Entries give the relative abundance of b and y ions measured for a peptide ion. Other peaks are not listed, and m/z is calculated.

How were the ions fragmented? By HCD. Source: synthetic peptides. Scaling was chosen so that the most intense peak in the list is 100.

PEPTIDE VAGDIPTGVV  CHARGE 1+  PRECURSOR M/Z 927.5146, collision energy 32
171.113 14 b2
217.155 2 y2
228.134 2 b3
274.176 3 y3
343.161 35 b4
375.224 4 y4
456.245 7 b5
472.277 100 y5
585.361 5 y6
711.367 4 b8
810.436 4 b9

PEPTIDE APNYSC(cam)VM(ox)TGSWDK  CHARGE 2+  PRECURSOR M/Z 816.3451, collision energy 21
446.203 33 b4
732.300 33 y12^2+
780.827 100 y13^2+
1186.487 67 y10

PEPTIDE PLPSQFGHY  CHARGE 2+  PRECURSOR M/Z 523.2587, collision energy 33
182.081 3 y1
211.144 29 b2
319.140 16 y2
376.162 12 y3
418.190 42 y7^2+
474.732 3 y8^2+
523.230 14 y4
651.289 6 y5
738.321 23 y6
835.373 100 y7
948.457 4 y8

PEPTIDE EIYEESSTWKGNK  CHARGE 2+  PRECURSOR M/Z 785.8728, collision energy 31
147.113 12 y1
243.134 50 b2
261.156 6 y2
318.177 44 y3
406.197 15 b3
446.272 25 y4
454.235 2 y8^2+
518.757 11 y9^2+
535.240 10 b4
583.278 17 y10^2+
632.352 17 y5
655.799 5 b11^2+
664.282 8 b5
664.810 100 y11^2+
721.352 13 y12^2+
733.399 14 y6
751.314 2 b6
820.431 28 y7
907.463 64 y8
1036.506 64 y9
1165.548 50 y10
1310.590 6 b11
1328.612 50 y11
1424.633 6 b12

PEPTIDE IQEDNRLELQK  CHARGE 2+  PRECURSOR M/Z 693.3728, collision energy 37
147.113 44 y1
242.150 43 b2
275.171 13 y2
371.193 5 b3
388.255 15 y3
435.227 3 b7^2+
450.767 6 y7^2+
499.749 8 b8^2+
517.298 4 y4
630.382 4 y5
636.831 10 y10^2+
756.363 14 b6
786.483 2 y6
869.448 13 b7
900.526 34 y7
998.490 100 b8
1015.553 20 y8
1111.574 25 b9
1144.596 61 y9
1239.633 14 b10
1272.654 14 y10

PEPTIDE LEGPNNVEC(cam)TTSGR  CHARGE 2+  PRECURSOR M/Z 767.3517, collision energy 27
175.119 2 y1
232.140 5 y2
243.134 8 b2
300.155 3 b3
319.172 8 y3
420.220 8 y4
511.251 3 b5
521.268 9 y5
569.251 1 y10^2+
617.778 33 y11^2+
625.294 2 b6
646.288 100 y12^2+
681.298 23 y6
710.810 10 y13^2+
724.362 6 b7
810.341 64 y7
853.405 2 b8
909.409 18 y8
1023.452 11 y9
1137.495 4 y10
1234.548 3 y11
1291.570 12 y12